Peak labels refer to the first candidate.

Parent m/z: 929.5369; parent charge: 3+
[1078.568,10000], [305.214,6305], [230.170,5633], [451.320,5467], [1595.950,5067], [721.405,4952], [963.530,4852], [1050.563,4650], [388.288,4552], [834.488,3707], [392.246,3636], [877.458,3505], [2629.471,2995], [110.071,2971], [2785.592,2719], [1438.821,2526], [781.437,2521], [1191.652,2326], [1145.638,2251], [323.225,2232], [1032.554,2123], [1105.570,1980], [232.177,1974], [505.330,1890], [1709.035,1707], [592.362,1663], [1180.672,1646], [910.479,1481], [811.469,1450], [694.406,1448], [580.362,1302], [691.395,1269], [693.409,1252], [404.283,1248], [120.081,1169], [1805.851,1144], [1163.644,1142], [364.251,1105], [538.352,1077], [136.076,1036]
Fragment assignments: 305.214 intact tag, 364.251 a_1, 392.246 b_1, 451.320 y_1, 505.330 b_2, 580.362 y_2, 592.362 b_3, 693.409 a_4, 694.406 y_3, 721.405 b_4, 781.437 y_4, 834.488 b_5, 910.479 y_5, 963.530 b_6, 1032.554 b_7-H2O, 1050.563 b_7, 1078.568 y_7, 1145.638 b_8-H2O, 1163.644 b_8, 1191.652 y_8, 1595.950 b_9, 1709.035 b_10
First choice: [TMTpro]-SLSELESLK[TMTpro]LPAESNEK[TMTpro], very high
Cleavages seen: 15 of 16 | Protein: Oxysterol-binding protein 1 (Osbp, Q3B7Z2) | Measured neutral mass: 2785.589 Da | Order taken from the database: P11-A12

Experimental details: Species sampled: Mus musculus. Sample conditions: material: chondrocytes; extract: total protein (unenriched); fraction: 06. Protein digestion was performed with trypsin. Acquisition was done on Orbitrap Fusion Lumos.